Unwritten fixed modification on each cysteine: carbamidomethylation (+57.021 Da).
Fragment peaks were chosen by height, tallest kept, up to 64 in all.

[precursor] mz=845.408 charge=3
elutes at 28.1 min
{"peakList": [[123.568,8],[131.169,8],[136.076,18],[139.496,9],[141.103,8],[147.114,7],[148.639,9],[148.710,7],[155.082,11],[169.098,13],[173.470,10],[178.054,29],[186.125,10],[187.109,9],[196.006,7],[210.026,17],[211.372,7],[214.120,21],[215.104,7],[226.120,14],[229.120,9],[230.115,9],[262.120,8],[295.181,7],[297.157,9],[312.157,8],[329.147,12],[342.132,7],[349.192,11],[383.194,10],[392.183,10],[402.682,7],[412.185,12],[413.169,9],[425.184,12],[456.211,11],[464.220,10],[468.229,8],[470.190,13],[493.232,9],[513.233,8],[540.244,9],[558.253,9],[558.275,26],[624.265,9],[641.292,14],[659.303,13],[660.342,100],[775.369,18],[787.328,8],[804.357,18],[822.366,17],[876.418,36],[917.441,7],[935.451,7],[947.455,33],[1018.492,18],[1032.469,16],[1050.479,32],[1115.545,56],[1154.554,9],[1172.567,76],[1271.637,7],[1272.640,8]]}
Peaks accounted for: 147.11: y(1), 349.19: y(3), 464.22: y(4), 660.34: y(6), 775.37: y(7), 876.42: y(8), 947.46: y(9), 1018.49: y(10), 1115.55: y(11), 558.28: y(11)(2+), 1172.57: y(12), 1271.64: y(13), 230.12: b(2), 558.25: b(6), 659.30: b(7), 822.37: b(8), 935.45: b(9), 1050.48: b(10), 1154.55: y(12)-H2O, 342.13: b(3)-NH3, 412.19: b(4)-H2O, 413.17: b(4)-NH3, 470.19: b(5)-NH3, 540.24: b(6)-H2O, 641.29: b(7)-H2O, 804.36: b(8)-H2O, 917.44: b(9)-H2O, 1032.47: b(10)-H2O, 141.10: internal PA-CO, 155.08: internal GP, 169.10: internal PA, 186.13: internal VN-CO, 187.11: internal DV-CO, 214.12: internal VN, 215.10: internal DV, 226.12: internal GPA, 229.12: internal LD, 297.16: internal GPAA, 312.16: internal DPV, 329.15: internal DVN, 383.19: internal PVDA, 392.18: internal YLD, 456.21: internal PAATD, 493.23: internal TYLD, 136.08: immonium Y, 1272.64: y(13)+i
Shortlist:
* QTEAGATYLDVNVGPAATDPVDAMK (confidence 0.99)
Matched intensity: 82%
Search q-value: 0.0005
Observed mass: 2533.202 Da
Order taken from the database: Q1-T2, E3-A6, V11-N12, P20-V21, A23-M24

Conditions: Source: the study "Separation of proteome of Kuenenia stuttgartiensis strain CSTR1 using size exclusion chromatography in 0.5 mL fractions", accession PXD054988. The sample was obtained from Candidatus Kuenenia stuttgartensis. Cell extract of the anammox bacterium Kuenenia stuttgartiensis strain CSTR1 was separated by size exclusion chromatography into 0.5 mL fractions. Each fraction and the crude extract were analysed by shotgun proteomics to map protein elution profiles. Experimental condition: run type: fraction series; strain: CSTR1; material: cell extract; extract: size exclusion fraction F17 (0.5 mL); fraction: F17. The digest was prepared with trypsin. Recorded with HCD fragmentation (instrument: Orbitrap Fusion).